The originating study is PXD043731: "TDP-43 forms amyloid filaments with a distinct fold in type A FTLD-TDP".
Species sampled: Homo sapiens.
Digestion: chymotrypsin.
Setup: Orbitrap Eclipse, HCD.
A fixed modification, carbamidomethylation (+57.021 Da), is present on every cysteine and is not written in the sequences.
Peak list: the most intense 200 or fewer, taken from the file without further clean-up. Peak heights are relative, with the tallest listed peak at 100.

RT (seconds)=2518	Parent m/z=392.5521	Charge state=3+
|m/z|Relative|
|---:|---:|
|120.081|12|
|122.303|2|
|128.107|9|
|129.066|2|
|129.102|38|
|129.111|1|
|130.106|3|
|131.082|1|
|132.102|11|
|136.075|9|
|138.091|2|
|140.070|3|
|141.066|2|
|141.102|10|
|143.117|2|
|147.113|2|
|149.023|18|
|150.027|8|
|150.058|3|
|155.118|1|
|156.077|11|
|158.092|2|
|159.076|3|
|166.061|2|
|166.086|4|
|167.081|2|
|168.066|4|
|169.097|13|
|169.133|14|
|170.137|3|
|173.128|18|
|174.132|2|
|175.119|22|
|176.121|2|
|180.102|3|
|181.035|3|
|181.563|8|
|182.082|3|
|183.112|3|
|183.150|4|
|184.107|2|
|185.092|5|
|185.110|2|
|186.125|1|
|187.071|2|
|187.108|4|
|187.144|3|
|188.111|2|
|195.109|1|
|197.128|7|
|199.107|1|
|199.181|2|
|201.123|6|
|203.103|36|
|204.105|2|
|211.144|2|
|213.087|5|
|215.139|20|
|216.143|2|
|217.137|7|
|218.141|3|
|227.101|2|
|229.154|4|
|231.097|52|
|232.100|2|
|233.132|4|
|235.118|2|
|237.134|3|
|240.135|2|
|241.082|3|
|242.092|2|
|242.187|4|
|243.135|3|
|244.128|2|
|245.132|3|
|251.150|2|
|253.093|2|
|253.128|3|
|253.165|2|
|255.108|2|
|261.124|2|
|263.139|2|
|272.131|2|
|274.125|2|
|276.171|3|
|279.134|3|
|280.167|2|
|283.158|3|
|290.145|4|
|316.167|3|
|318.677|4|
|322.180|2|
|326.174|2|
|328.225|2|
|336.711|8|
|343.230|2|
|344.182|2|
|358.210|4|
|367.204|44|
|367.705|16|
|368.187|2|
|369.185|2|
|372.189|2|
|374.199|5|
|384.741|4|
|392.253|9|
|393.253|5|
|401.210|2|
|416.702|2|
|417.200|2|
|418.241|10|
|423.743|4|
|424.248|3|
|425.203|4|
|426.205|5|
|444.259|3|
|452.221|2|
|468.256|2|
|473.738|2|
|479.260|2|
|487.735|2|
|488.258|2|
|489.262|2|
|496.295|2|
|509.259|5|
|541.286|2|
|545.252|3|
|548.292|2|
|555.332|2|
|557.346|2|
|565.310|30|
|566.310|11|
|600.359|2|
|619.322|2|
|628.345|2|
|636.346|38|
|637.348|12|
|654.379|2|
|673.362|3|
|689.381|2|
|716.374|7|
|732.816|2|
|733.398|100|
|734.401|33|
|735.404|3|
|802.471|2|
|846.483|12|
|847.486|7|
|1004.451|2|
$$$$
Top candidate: VTELPAFKDR - confident
PTMs: none; Chemical formula: C53H86N14O16; Mass error: -0.1 ppm; Specificity: one end was not made by the enzyme; Stretches of unproven order: V1-T2
What each peak is:
| m/z | ion |
|---|---|
| 120.081 | immonium F |
| 141.102 | int. PA-CO |
| 158.092 | y1-NH3+ |
| 169.097 | int. PA |
| 173.128 | a2+ |
| 174.132 | a2+ isotope |
| 175.119 | y1+ |
| 176.121 | y1+ isotope |
| 183.112 | b2-H2O+ |
| 183.150 | int. LP-CO |
| 201.123 | b2+ |
| 203.103 | int. TE-CO |
| 204.105 | int. TE-CO isotope |
| 211.144 | int. LP |
| 213.087 | int. TE-H2O |
| 215.139 | int. EL-CO |
| 216.143 | int. EL-CO isotope |
| 231.097 | int. TE |
| 232.100 | int. TE isotope |
| 243.135 | int. EL |
| 244.128 | int. KD |
| 276.171 | int. FK |
| 283.158 | y4++ |
| 290.145 | y2+ |
| 316.167 | int. PAF |
| 318.677 | y5++ |
| 344.182 | int. TEL |
| 367.204 | y6++ |
| 367.705 | y6++ isotope |
| 401.210 | y3-NH3+ |
| 418.241 | y3+ |
| 423.743 | y7++ |
| 424.248 | y7++ isotope |
| 444.259 | int. PAFK |
| 479.260 | y8-H2O++ |
| 565.310 | y4+ |
| 566.310 | y4+ isotope |
| 619.322 | y5-NH3+ |
| 636.346 | y5+ |
| 637.348 | y5+ isotope |
| 716.374 | y6-NH3+ |
| 733.398 | y6+ |
| 734.401 | y6+ isotope |
| 735.404 | y6+ 2nd isotope |
| 846.483 | y7+ |
| 847.486 | y7+ isotope |